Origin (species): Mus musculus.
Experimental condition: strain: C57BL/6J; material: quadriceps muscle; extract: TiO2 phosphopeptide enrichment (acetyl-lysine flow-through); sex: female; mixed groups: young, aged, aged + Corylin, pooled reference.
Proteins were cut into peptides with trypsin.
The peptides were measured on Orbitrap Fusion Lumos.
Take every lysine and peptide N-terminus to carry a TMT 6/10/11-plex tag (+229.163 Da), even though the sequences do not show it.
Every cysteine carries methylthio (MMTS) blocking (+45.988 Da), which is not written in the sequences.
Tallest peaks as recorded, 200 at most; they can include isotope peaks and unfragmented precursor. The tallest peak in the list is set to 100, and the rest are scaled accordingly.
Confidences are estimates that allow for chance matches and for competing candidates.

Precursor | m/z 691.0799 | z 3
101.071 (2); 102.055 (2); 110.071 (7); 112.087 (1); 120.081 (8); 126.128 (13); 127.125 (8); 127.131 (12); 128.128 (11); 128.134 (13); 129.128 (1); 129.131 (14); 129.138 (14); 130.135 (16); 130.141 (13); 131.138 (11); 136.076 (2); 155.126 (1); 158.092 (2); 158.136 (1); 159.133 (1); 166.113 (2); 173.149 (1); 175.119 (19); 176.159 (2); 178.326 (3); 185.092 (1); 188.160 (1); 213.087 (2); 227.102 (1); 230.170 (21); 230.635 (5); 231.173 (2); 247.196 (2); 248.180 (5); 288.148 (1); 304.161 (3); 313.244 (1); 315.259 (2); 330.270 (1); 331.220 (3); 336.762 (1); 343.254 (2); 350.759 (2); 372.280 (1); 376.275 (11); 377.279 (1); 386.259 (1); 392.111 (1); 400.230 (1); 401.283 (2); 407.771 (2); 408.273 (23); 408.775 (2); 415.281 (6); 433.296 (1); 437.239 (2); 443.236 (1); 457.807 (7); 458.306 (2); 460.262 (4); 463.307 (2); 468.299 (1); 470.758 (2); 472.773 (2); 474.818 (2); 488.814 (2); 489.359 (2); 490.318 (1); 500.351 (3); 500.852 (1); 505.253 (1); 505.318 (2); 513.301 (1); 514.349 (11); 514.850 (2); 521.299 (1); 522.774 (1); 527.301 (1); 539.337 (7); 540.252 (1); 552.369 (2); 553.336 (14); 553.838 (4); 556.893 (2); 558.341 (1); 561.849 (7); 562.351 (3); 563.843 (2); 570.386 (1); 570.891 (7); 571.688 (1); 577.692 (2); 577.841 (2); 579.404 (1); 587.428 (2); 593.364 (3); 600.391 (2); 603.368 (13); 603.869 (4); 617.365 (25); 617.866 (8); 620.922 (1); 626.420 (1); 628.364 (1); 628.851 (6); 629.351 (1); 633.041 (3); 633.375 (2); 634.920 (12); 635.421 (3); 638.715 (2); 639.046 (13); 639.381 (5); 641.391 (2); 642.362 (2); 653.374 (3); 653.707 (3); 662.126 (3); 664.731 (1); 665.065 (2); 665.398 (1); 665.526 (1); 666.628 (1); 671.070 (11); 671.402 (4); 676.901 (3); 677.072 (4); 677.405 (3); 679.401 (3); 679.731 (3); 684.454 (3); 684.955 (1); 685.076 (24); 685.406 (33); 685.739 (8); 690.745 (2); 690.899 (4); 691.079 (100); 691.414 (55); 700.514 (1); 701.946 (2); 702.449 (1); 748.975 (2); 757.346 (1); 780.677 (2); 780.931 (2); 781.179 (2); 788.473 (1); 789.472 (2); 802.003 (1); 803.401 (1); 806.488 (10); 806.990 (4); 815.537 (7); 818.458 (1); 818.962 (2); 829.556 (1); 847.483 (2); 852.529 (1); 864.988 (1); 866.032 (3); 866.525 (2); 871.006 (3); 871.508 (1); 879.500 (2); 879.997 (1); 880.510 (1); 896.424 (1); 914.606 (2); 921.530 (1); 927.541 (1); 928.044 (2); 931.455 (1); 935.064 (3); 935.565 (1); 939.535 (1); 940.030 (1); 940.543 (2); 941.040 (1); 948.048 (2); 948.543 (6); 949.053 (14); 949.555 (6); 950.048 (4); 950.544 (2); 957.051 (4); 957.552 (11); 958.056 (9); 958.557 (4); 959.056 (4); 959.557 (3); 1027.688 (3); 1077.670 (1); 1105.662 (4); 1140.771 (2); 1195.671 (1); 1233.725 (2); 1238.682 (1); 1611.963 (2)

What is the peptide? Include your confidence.
LKDVLLQVEDERR
Assignment confidence: almost certain, 99%
Could also be: -

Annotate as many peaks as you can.
691.08 = precursor^3; 691.41 = precursor^3 13C; 685.41 = precursor-H2O^3 13C; 685.08 = precursor-H2O^3; 408.27 = b3^2; 230.17 = cleaved tag; 175.12 = y1; 130.14 = tag reporter; 949.05 = b12^2; 129.13 = tag reporter; 129.14 = tag reporter; 128.13 = tag reporter; 130.14 = tag reporter; 126.13 = tag reporter; 127.13 = tag reporter; 634.92 = b7^2; 128.13 = tag reporter; 131.14 = tag reporter; 514.35 = b5^2; 806.49 = b10^2; 127.13 = tag reporter; 685.74 = precursor-H2O^3 13C2; 457.81 = b4^2; 815.54 = b3; 570.89 = b6^2; 949.56 = b12^2 13C; 628.85 = y10^2; 230.64 = y3^2; 460.26 = y3; 806.99 = b10^2 13C; 684.45 = b8^2; 635.42 = b7^2 13C; 1027.69 = b5; 871.01 = b11^2; 331.22 = y2; 166.11 = y2^2; 1140.77 = b6; 748.98 = b9^2; 102.06 = imm E; 231.17 = cleaved tag 13C; 1611.96 = b10; 350.76 = b2^2; 343.25 = b1; 408.78 = b3^2 13C; 514.85 = b5^2 13C; 315.26 = a1; 101.07 = imm Q; 914.61 = b4; 458.31 = b4^2 13C; 940.54 = b12-NH3^2; 158.09 = y1-NH3; 684.96 = b8^2 13C; 522.77 = y8^2; 700.51 = b2; 931.46 = y7; 629.35 = y10^2 13C; 871.51 = b11^2 13C; 112.09 = imm R-NH3; 803.40 = y6; 443.24 = y3-NH3; 288.15 = y4^2; 1238.68 = y10-H2O; 864.99 = y12^2; 129.13 = tag reporter; 941.04 = b12-NH3^2 13C

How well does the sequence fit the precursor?
Error -1.2 ppm vs. calculated m/z 691.0807.

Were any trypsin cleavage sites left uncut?
2 missed, following K2 and R12.

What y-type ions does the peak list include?
y1, y2, y3, y4, y6, y7, y8, y10 and y12.